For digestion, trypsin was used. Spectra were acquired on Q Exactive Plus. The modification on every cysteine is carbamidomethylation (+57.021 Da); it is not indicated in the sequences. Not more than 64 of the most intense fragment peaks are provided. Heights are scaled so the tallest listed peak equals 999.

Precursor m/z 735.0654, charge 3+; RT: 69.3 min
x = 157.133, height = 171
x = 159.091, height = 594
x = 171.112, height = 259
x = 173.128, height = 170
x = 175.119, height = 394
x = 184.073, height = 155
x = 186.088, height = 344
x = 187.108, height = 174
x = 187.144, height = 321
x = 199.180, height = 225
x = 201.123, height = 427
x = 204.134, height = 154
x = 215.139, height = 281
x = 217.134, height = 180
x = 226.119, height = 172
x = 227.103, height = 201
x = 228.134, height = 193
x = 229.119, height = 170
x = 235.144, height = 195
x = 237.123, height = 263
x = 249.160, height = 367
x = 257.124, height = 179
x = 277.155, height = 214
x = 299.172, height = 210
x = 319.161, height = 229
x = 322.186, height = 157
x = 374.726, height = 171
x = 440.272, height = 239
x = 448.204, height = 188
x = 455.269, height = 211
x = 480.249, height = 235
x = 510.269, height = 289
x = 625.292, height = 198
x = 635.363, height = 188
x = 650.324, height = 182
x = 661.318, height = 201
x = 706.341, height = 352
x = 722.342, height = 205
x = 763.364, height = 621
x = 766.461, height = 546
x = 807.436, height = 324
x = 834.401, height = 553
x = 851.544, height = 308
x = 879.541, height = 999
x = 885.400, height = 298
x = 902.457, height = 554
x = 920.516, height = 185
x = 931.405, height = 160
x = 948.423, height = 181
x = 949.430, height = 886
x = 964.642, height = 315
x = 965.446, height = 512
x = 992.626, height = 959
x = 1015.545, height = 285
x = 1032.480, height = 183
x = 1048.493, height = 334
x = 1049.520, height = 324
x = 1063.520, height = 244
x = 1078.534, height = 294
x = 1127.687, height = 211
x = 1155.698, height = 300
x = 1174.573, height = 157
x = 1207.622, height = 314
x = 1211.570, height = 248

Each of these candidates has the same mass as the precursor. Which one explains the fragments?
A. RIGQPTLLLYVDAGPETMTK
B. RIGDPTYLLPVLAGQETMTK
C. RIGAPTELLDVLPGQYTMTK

(A)
How many b and y ions does each candidate match? 13 for A, 1 for B and 1 for C.

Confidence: confident, 99%
Interpreted peaks:
mz,ion
879.54,b8
992.63,b9
949.43,y9
763.36,y7
834.40,y8
766.46,b7
706.34,y6
1048.49,y10
851.54,a8
1155.70,b10
1015.55,y19-NH3++
1211.57,y11
440.27,b8++
480.25,y4
455.27,b4
1127.69,a10
299.17,internal IGQ
635.36,b6-H2O
226.12,internal AGP
374.73,b7-H2O++
931.41,y9-H2O